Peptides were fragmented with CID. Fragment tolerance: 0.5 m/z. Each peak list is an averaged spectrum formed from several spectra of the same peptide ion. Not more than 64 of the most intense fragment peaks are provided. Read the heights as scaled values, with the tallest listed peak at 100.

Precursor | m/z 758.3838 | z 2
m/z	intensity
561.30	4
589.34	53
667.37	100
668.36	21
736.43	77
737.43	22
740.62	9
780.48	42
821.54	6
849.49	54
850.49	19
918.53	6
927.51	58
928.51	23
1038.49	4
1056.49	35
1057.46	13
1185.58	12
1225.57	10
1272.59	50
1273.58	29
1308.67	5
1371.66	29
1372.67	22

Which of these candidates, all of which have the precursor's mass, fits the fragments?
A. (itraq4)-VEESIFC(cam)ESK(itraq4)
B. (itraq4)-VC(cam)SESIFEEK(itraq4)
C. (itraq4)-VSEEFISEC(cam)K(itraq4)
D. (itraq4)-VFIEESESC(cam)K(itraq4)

(itraq4)-VSEEFISEC(cam)K(itraq4), option C. b and y ions matched in the spectrum: 6 for A, 2 for B, 10 for C and 4 for D.

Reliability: secure, 99%
Ion assignments: 667.37: y_4; 736.43: b_5; 927.51: y_6; 849.49: b_6; 589.34: b_4; 1272.59: y_9; 780.48: y_5; 1056.49: y_7; 1273.58: y_9 iso1; 928.51: y_6 iso1; 737.43: b_5 iso1; 668.36: y_4 iso1; 850.49: b_6 iso1; 1057.46: y_7 iso1; 1185.58: y_8; 1225.57: b_9; 918.53: b_7-H2O; 821.54: a_6; 1038.49: y_7-H2O; 561.30: a_4